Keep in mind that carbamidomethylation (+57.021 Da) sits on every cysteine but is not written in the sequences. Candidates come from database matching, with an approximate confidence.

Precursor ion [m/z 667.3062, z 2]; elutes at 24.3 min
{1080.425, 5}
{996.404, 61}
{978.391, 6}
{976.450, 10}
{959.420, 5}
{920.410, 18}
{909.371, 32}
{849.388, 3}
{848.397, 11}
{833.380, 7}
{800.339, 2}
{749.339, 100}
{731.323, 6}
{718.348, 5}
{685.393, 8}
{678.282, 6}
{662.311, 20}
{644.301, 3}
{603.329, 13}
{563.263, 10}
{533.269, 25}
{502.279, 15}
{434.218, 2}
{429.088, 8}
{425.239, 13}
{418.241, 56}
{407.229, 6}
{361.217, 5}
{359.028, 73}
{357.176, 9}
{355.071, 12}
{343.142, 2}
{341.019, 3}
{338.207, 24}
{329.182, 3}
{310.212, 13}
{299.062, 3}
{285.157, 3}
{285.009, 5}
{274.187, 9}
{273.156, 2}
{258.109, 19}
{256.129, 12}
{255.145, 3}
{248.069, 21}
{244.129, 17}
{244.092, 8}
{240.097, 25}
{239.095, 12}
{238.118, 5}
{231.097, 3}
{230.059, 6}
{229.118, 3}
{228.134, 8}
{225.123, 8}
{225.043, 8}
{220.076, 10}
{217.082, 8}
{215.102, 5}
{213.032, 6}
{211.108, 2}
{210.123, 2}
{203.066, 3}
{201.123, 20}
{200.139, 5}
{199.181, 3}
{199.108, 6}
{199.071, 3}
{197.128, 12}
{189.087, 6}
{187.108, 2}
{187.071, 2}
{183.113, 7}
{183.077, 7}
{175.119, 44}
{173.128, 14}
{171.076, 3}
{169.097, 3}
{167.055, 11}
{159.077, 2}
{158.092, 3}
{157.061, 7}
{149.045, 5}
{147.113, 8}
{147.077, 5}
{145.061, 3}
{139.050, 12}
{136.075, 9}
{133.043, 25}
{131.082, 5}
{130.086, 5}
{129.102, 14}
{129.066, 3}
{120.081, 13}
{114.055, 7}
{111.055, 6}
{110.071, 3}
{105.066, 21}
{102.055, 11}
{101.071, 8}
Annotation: immonium Q = 101.071 | immonium E = 102.055 | immonium C(cam) = 133.043 | y1-NH3 = 158.092 | y1 = 175.119 | a2 = 197.128 | b2 = 225.123 | internal GSV = 244.129 | y2 = 274.187 | a3 = 310.212 | b3 = 338.207 | y3 = 361.217 | b4-H2O = 407.229 | y4 = 418.241 | b4 = 425.239 | y5 = 533.269 | y6-H2O = 644.301 | y6 = 662.311 | y7 = 749.339 | y8 = 909.371 | y9-H2O = 978.391 | y9 = 996.404
Sequence: (-17.03)-QLISCSEDGSVR
Probability correct: 99%
Could also be: nothing close
Chemical formula: C53H88N16O22S | Calculated mass: 1332.5980 Da | Mass error: -0.1 ppm | Explained intensity: 44% | Backbone bonds with an ion: 10 of 11 | Protein: WD repeat-containing protein 41 (WDR41, Q9HAD4) | Protein's organism: Homo sapiens | Stretches of unproven order: Q1-L2

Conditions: The sample material stems from Homo sapiens. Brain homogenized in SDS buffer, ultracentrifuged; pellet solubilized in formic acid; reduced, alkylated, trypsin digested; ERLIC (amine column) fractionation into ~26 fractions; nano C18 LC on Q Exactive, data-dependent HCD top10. Experimental condition: run type: fraction series; material: post-mortem brain tissue; clinical group: dementia; fraction: ERLIC fraction 14. Proteins were cut into peptides with trypsin. Fragmentation by HCD.